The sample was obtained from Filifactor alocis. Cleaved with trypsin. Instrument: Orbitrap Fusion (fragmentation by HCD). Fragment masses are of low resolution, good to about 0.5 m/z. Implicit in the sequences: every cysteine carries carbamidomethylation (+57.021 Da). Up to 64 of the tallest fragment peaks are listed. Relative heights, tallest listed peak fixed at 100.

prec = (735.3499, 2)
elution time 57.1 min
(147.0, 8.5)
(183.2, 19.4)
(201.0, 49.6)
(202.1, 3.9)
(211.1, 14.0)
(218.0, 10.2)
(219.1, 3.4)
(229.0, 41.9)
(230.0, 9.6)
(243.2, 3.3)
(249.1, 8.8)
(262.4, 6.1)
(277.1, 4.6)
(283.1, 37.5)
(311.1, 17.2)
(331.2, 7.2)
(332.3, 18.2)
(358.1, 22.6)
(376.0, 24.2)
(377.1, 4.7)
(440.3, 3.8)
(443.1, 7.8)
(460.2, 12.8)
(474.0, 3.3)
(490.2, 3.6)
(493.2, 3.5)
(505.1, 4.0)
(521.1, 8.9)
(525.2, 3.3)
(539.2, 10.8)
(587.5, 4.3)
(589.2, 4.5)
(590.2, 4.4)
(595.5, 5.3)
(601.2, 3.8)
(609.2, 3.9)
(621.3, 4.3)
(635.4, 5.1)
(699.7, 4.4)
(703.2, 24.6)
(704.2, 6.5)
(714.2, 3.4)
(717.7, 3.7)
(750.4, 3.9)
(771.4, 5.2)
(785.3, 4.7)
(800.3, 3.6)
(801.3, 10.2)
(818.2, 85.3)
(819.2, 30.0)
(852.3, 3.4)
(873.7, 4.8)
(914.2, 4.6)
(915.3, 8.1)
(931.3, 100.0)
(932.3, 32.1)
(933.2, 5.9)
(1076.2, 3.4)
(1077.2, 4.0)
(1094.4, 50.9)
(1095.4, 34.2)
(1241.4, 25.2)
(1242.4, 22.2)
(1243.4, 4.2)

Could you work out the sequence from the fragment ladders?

Precursor: m/z 735.3499; charge: 2+; neutral mass: 1468.685 Da.

Beginning at water plus a proton (19.018), read the y ions from the C-terminus:
y1 147.0: +128.0 = K/Q
y2 218.0: +71.0 = A
y3 332.3: +114.3 = N
y4 460.2: +127.9 = K/Q
y5 589.2: +129.0 = E
y6 703.2: +114.0 = N
y7 818.2: +115.0 = D
y8 931.3: +113.1 = L/I
y9 1094.4: +163.1 = Y
y10 1241.4: +147.0 = F
Taking the last y ion from MH+ leaves 228.3 = a gap that may be D + L/I, or E + V, or M + P, or N + N (this step gives no order)

In the b series, reading runs from the N-terminus and begins at a proton (1.007):
b2 229.0: +228.0 = a gap that may be D + L/I, or E + V, or M + P, or N + N (this step gives no order)
b3 376.0: +147.0 = F
b4 539.2: +163.2 = Y

Combined: [gap 228.0]FYLDNE(K/Q)NA(K/Q). These steps give only the mass of each gap. I and L are not distinguished.

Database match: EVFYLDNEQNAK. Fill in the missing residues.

228.0 = EV (calculated 228.111)
The whole peptide comes to 1468.683 Da, against 1468.685 measured.

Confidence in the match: 99%
Peak identities: 147.0 y1, 201.0 a2, 211.1 b2-H2O, 218.0 y2, 229.0 b2, 332.3 y3, 358.1 b3-H2O, 376.0 b3, 377.1 b3 M+1, 443.1 y4-NH3, 460.2 y4, 521.1 b4-H2O, 539.2 b4, 589.2 y5, 621.3 y10++, 703.2 y6, 704.2 y6 M+1, 800.3 y7-H2O, 801.3 y7-NH3, 818.2 y7, 819.2 y7 M+1, 914.2 y8-NH3, 931.3 y8, 932.3 y8 M+1, 1094.4 y9, 1095.4 y9 M+1, 1241.4 y10, 1242.4 y10 M+1